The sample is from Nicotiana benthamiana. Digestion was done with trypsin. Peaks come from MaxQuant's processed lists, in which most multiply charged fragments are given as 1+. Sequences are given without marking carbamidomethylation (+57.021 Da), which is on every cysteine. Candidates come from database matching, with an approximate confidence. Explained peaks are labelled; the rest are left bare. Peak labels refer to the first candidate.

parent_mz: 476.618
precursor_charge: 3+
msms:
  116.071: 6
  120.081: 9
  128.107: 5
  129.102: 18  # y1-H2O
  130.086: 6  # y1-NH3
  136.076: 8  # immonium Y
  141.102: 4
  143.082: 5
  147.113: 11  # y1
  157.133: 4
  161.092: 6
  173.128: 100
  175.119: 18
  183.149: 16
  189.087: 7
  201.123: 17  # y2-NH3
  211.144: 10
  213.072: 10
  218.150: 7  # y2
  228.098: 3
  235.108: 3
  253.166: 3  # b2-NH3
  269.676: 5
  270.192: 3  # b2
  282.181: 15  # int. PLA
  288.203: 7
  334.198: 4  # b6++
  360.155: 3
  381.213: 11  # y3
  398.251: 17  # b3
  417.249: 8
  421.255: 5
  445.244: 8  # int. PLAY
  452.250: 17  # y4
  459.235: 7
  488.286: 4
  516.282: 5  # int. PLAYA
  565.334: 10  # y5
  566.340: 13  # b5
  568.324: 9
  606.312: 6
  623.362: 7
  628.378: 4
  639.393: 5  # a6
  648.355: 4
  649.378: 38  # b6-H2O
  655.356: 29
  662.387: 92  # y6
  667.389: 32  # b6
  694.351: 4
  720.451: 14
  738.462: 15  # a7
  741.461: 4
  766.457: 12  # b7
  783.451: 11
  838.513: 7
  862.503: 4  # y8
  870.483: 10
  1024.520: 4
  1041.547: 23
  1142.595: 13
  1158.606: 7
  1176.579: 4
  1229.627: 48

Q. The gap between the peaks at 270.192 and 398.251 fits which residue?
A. The step is 128.059; glutamine (Q) has residue mass 128.059 and matches it.

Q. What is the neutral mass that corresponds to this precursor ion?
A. The calculation (m/z − 1.00728) × 3 returns 1426.832 Da.

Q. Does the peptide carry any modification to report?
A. No reportable modification.

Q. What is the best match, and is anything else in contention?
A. LRQPATVPLAYAK [99%]

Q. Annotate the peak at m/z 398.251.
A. That's b3 at m/z 398.251, in other words the first 3 residues (LRQ), charge 1+.

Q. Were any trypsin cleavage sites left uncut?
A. Missed cleavage count: 1; located after R2.

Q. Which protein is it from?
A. Uncharacterized protein LOC104227050 (LOC104227050, A0A1U7WTD0, Nicotiana sylvestris), residues 145 to 157; the same sequence is also encoded elsewhere (other genes: 1).